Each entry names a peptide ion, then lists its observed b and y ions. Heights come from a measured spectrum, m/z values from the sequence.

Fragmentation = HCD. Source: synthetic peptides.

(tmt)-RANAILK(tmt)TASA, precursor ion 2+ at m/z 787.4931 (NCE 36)
386.271[0.520] b1+;457.308[0.140] b2+;571.351[0.150] b3+;613.411[0.890] b7++;642.388[0.230] b4+;663.935[0.940] b8++;699.453[1.000] b9++;706.430[0.370] y5+
742.969[0.580] b10++;819.514[0.280] y6+;868.557[0.230] b6+;932.598[0.200] y7+;1003.635[0.110] y8+;1188.715[0.390] y10+

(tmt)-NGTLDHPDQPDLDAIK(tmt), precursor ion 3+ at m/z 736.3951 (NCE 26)
344.213[0.014] b1+;376.276[0.247] y1+;434.230[0.192] b6++;482.756[0.027] b7++;489.360[0.137] y2+;500.797[0.110] y7++;502.282[0.014] b3+;540.270[0.603] b8++
560.397[0.301] y3+;564.827[0.055] y8++;604.299[1.000] b9++;615.366[0.014] b4+;652.825[0.055] b10++;670.867[0.603] y10++;675.424[0.233] y4+;710.339[0.288] b11++
739.396[0.096] y11++;766.881[0.137] b12++;788.508[0.178] y5+;824.394[0.247] b13++;859.913[0.137] b14++;867.452[0.630] b6+;903.535[0.055] y6+;916.455[0.068] b15++
1000.588[0.726] y7+;1079.532[0.055] b8+;1128.646[0.110] y8+;1207.590[0.055] b9+;1243.673[0.041] y9+;1340.726[0.068] y10+

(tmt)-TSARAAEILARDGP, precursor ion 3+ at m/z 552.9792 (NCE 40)
116.071[0.590] y1+;173.092[0.500] y2+;288.119[0.060] y3+;314.674[0.040] y6++;323.198[0.540] b4++;331.218[0.120] b1+;358.716[0.050] b5++;371.216[0.010] y7++
394.235[0.060] b6++;418.250[0.170] b2+;444.220[0.100] y4+;458.756[0.770] b7++;489.287[0.290] b3+;515.298[0.450] b8++;571.840[0.620] b9++;584.825[0.030] y11++
607.359[0.400] b10++;620.344[0.050] y12++;628.341[1.000] y6+;663.860[0.160] y13++;685.409[0.030] b11++;741.425[0.550] y7+;771.433[0.080] b13++;870.468[0.230] y8+
916.505[0.060] b7+;941.505[0.180] y9+;1012.542[0.260] y10+;1029.589[0.040] b8+

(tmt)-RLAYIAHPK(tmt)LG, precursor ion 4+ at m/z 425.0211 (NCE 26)
189.123[0.130] y2+;322.221[0.650] y4++;352.217[0.150] b7+++;367.232[0.020] b4++;384.568[0.020] b8+++;390.750[0.020] y5++;423.774[0.150] b5++;426.269[0.020] y6++
459.292[1.000] b6++;503.654[0.030] b9+++;527.822[0.830] b7++;546.381[0.190] y3+;564.342[0.040] y8++;599.861[0.020] y9++;643.434[0.530] y4+;733.456[0.010] b4+
846.540[0.040] b5+;917.577[0.450] b6+

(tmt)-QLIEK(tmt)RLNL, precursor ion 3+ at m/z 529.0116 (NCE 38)
132.102[0.090] y1+;246.145[0.120] y2+;358.229[0.670] b1+;359.229[0.090] y3+;436.798[1.000] y5++;471.313[0.880] b2+;501.319[0.100] y6++;515.330[0.100] y4+
535.852[0.390] b5++;557.861[0.210] y7++;584.397[0.270] b3+;613.903[0.070] b6++;614.403[0.310] y8++;713.440[0.340] b4+;1001.630[0.020] y6+;1070.697[0.020] b5+
1114.715[0.020] y7+

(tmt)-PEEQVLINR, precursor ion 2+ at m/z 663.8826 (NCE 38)
175.119[1.000] y1+;289.162[0.200] y2+;327.223[0.020] b1+;402.246[0.130] y3+;456.266[0.330] b2+;515.330[0.140] y4+;585.308[0.300] b3+;614.398[0.100] y5+
713.367[0.640] b4+;742.457[0.200] y6+;812.435[0.610] b5+;871.500[0.180] y7+;925.519[0.380] b6+;1000.542[0.070] y8+;1038.603[0.100] b7+

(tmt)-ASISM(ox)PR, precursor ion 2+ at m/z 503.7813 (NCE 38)
175.119[0.491] y1+;272.172[0.407] y2+;301.207[0.424] b1+;388.239[0.339] b2+;501.323[0.356] b3+;588.355[1.000] b4+;706.355[0.136] y6+;735.391[0.322] b5+

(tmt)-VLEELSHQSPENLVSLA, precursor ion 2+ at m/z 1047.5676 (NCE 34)
203.139[0.020] y2+;290.171[0.010] y3+;329.239[0.100] b1+;442.323[0.050] b2+;571.365[0.060] b3+;583.324[0.230] b8++;626.840[0.420] b9++;641.325[0.020] y12++
675.367[0.060] b10++;700.408[0.130] b4+;739.888[0.180] b11++;796.910[0.860] b12++;813.492[0.150] b5+;842.462[0.040] y8+;853.452[1.000] b13++;900.524[0.220] b6+
902.986[0.450] b14++;929.494[0.070] y9+;946.502[0.160] b15++;1003.044[0.020] b16++;1037.583[0.130] b7+;1165.641[0.230] b8+;1252.673[0.230] b9+;1281.643[0.010] y12+
1478.769[0.020] b11+

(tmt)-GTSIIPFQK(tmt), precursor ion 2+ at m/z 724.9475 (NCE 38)
287.192[0.100] b1+;374.731[0.020] y4++;376.276[0.310] y1+;388.239[0.120] b2+;475.271[0.350] b3+;504.334[0.160] y2+;588.355[0.720] b4+;651.403[0.070] y3+
701.440[0.650] b5+;748.456[1.000] y4+;798.492[0.010] b6+;861.540[0.120] y5+;945.561[0.030] b7+;974.624[0.020] y6+;1061.656[0.030] y7+;1073.619[0.030] b8+
1162.703[0.020] y8+

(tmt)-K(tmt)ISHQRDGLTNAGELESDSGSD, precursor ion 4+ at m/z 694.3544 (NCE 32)
134.045[0.060] y1+;221.077[0.170] y2+;278.098[0.040] y3+;365.130[0.030] y4+;441.935[0.010] b7+++;462.805[0.020] b4++;480.157[0.010] y5+;532.319[0.020] b10+++
567.189[0.030] y6+;570.333[0.070] b11+++;594.013[0.110] b12+++;613.020[0.180] b13+++;656.034[1.000] b14+++;662.398[0.060] b7++;693.729[0.400] b15+++;736.743[0.340] b16+++
765.753[0.050] b17+++;804.096[0.240] b18+++;833.106[0.050] b19+++;852.114[0.030] b20+++;854.997[0.050] b11++;890.515[0.040] b12++;919.026[0.060] b13++;983.547[0.250] b14++
1040.089[0.050] b15++;1104.610[0.020] b16++

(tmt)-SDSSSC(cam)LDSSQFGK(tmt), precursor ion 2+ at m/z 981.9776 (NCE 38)
317.202[0.260] b1+;376.276[0.390] y1+;432.229[1.000] b2+;433.297[0.720] y2+;519.261[0.250] b3+;580.366[0.490] y3+;606.293[0.220] b4+;693.325[0.170] b5+
708.424[0.150] y4+;795.456[0.160] y5+;853.356[0.220] b6+;882.488[0.400] y6+;966.440[0.100] b7+;997.515[0.130] y7+;1081.467[0.420] b8+;1110.599[0.060] y8+
1168.499[0.070] b9+;1255.531[0.060] b10+;1270.630[0.030] y9+;1357.662[0.030] y10+;1383.590[0.060] b11+;1444.694[0.010] y11+;1530.658[0.010] b12+;1531.726[0.060] y12+

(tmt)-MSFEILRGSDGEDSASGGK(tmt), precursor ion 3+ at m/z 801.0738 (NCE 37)
361.211[0.208] b1+;376.276[0.333] y1+;433.297[0.167] y2+;448.243[0.125] b2+;490.319[0.292] y3+;553.815[0.125] b7++;577.351[0.375] y4+;595.311[0.125] b3+
648.388[0.167] y5+;683.355[1.000] b10++;724.354[0.500] b4+;726.350[0.042] y13++;735.420[0.625] y6+;776.387[0.125] b12++;833.901[0.667] b13++;837.438[0.333] b5+
839.434[0.125] y15++;850.447[0.125] y7+;877.417[0.083] b14++;903.955[0.042] y16++;912.935[0.042] b15++;950.522[0.125] b6+;977.489[0.042] y17++;979.489[0.042] y8+
1021.005[0.167] y18++;1036.511[0.458] y9+;1295.591[0.125] y12+;1365.703[0.083] b10+

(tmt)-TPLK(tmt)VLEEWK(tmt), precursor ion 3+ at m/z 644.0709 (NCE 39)
331.218[1.000] b1+;376.276[0.833] y1+;449.810[0.417] b4++;499.344[0.500] b5++;541.355[0.083] b3+;555.886[0.333] b6++;562.355[0.500] y2+;620.407[0.500] b7++
684.929[0.333] b8++;691.398[0.333] y3+;695.429[0.083] y7++;777.968[0.167] b9++;800.497[1.000] y9++;820.440[0.333] y4+;933.524[0.250] y5+;1032.593[0.083] y6+